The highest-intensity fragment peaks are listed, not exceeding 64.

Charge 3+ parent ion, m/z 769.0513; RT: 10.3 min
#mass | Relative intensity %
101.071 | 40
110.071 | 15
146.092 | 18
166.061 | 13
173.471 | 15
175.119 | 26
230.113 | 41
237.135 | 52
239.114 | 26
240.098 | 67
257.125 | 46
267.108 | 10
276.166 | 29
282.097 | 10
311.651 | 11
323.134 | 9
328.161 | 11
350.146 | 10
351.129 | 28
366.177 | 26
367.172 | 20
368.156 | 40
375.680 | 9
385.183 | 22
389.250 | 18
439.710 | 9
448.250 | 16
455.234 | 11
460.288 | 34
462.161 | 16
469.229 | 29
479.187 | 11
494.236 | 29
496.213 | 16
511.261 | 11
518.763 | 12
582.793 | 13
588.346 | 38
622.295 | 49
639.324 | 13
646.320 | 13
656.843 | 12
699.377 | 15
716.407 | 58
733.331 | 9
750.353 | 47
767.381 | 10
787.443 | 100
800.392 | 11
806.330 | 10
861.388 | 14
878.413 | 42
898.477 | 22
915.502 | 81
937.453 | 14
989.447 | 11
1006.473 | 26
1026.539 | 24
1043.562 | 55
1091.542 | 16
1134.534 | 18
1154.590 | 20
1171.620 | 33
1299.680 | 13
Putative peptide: VHEQQQQQQQQQAQQAITR - 0.99
Modified residues: none | Theoretical neutral mass: 2304.1319 Da | Protein: Glycosyltransferase family 28 N-terminal domain-containing protein (CTHT_0053400, G0SDY0) | Location: 1047-1065 | Species: Chaetomium thermophilum | Neutral mass: 2304.132 Da
Ion assignments:
175.119  y1
276.166  y2
389.250  y3
460.288  y4
588.346  y5
716.407  y6
787.443  y7
915.502  y8
1043.562  y9
1171.620  y10
1299.680  y11
237.135  b2
366.177  b3
494.236  b4
622.295  b5
311.651  b5(2+)
750.353  b6
375.680  b6(2+)
878.413  b7
439.710  b7(2+)
1006.473  b8
1134.534  b9
699.377  y6-NH3
898.477  y8-NH3
1026.539  y9-NH3
1154.590  y10-NH3
733.331  b6-NH3
861.388  b7-NH3
989.447  b8-NH3
239.114  int. HE-CO
257.125  int. QQ
267.108  int. HE
328.161  int. QQA
385.183  int. QQQ
101.071  imm Q
110.071  imm H

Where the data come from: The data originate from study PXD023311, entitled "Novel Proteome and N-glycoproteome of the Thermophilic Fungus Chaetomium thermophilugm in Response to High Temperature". In terms of species, the sample is from Thermochaetoides thermophila. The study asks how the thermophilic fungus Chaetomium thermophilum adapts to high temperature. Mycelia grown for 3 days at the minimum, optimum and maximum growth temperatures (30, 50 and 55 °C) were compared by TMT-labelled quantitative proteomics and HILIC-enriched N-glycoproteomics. Recorded for this sample: strain: CGMCC 3.17990; material: mycelium; medium: CCM medium; time: 3 days growth; temperature: 30, 50 and 55 °C mixed in one TMT set; fraction: 1. Cleaved with trypsin. Instrument: Q Exactive Plus; fragmentation: HCD.